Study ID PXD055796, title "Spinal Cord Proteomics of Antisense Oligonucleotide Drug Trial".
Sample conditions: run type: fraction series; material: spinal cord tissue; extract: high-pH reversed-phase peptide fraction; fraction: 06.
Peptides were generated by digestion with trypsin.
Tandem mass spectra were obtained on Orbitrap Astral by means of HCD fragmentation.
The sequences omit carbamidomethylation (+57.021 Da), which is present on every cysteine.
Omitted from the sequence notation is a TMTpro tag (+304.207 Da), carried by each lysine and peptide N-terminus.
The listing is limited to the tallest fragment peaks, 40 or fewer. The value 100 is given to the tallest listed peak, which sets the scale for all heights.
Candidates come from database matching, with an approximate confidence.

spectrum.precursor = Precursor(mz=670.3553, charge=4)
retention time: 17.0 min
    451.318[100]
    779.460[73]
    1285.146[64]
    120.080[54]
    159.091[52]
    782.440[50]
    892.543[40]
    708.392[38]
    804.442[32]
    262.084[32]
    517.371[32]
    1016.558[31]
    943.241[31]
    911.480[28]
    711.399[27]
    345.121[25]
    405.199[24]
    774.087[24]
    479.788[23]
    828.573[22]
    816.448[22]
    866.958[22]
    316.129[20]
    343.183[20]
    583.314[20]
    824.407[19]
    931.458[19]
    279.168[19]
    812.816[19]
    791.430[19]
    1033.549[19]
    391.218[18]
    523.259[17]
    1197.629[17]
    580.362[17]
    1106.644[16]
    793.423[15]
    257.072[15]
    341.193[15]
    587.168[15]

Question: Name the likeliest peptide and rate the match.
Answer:
#1 VIFDIVDLCTTWEAMEK, probability 99%

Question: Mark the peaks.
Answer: y1 (451.318); b4 (779.460); immonium F (120.080); immonium W (159.091); y4 (782.440); b5 (892.543); int CT (262.084); b2 (517.371); y5 (911.480); y3 (711.399); int WE (316.129); y2 (580.362); b7 (1106.644)

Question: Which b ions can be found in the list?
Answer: b2, b4, b5 and b7.

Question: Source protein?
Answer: Aldo-keto reductase family 1 member C3 (AKR1C3, P42330), residues 137 to 153.

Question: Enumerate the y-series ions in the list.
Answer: y1, y2, y3, y4 and y5.

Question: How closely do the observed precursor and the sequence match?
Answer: That is an error of -2.7 ppm, since the calculated m/z is 670.3571.